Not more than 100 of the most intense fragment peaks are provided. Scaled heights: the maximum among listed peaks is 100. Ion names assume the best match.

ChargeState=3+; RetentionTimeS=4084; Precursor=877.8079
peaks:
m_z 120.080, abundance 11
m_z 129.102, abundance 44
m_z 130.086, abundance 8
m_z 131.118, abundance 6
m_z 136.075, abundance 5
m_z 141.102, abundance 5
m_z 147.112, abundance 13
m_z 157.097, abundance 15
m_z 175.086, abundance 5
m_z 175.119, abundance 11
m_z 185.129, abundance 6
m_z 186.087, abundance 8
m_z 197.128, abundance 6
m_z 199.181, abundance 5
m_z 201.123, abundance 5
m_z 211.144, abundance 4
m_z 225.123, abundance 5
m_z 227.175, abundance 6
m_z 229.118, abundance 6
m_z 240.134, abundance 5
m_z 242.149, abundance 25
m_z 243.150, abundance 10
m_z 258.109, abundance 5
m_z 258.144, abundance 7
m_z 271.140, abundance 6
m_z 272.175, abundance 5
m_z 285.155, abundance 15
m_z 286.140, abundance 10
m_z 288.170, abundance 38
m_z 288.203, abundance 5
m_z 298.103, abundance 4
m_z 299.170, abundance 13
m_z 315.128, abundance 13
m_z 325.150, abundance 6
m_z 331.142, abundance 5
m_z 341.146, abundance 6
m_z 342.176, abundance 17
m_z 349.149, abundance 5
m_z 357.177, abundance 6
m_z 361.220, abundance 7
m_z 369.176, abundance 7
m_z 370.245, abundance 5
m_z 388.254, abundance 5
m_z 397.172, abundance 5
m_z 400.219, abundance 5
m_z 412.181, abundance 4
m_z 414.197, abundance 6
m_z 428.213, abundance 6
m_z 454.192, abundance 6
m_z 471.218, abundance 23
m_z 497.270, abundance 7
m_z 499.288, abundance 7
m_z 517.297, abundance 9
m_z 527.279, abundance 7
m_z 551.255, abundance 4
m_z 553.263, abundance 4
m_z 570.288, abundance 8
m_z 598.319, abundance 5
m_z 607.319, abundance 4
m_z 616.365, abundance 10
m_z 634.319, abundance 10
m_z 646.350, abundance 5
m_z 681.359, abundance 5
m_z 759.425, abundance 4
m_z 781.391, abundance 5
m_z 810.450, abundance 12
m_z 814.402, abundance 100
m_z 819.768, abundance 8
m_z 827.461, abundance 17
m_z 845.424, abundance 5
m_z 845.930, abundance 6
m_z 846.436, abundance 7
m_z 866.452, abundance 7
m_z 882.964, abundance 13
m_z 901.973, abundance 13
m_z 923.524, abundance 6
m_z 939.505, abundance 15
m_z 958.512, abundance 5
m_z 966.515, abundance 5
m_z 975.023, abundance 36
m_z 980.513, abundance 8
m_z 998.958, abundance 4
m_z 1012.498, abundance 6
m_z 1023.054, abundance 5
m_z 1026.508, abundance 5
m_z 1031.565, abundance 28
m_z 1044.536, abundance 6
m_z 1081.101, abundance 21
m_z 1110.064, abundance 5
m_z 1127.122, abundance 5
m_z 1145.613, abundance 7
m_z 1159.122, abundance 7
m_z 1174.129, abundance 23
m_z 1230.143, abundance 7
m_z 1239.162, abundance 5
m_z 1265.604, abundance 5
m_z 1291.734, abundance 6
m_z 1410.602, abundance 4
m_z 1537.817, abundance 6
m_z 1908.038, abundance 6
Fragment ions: 129.10 a1, 130.09 y1-NH3, 147.11 y1, 157.10 b1, 285.16 b2, 286.14 int. GEV, 299.17 int. AQV, 315.13 int. QGE, 325.15 b3-NH3, 342.18 b3, 357.18 int. VEQ, 370.25 y3-H2O, 388.25 y3, 414.20 int. QGEV, 454.19 b4-NH3, 471.22 b4, 499.29 y4-H2O, 517.30 y4, 553.26 b5-NH3, 570.29 b5, 616.37 y5, 810.45 y7, 846.44 b15-NH3++, 882.96 y15++, 923.52 y8, 939.51 y16++, 966.52 y17-NH3++, 975.02 y17++, 1023.05 y18-NH3++, 1031.57 y18++, 1081.10 y19++, 1145.61 y20++, 1174.13 y21++
Assignment: [Carbamyl]-LQGEVLALEEERAQVLGHVEQLK (prob. 0.99)
PTMs: carbamylation on the N-terminus
Elemental formula: C114H191N33O38
Precursor mass error: -0.3 ppm
Explained intensity: 43%
From protein: Pleckstrin homology-like domain family B member 1 (PHLDB1, Q86UU1)
Taxon: Homo sapiens
Measured neutral mass: 2630.402 Da
Residues whose order the peaks leave open: E9-V15, G17-H18, Q21-L22

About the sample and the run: The origin of the sample is Homo sapiens. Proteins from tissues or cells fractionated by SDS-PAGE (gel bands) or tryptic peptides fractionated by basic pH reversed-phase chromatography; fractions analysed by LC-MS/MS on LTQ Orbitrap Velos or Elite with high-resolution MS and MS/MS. The sample: clinical group: histologically normal; time: fetal; material: testis; extract: basic reversed-phase peptide fractionation; method: basic reversed-phase fractionation, LTQ Orbitrap Elite; fraction: 04. Digest: trypsin. Fragmentation technique: HCD.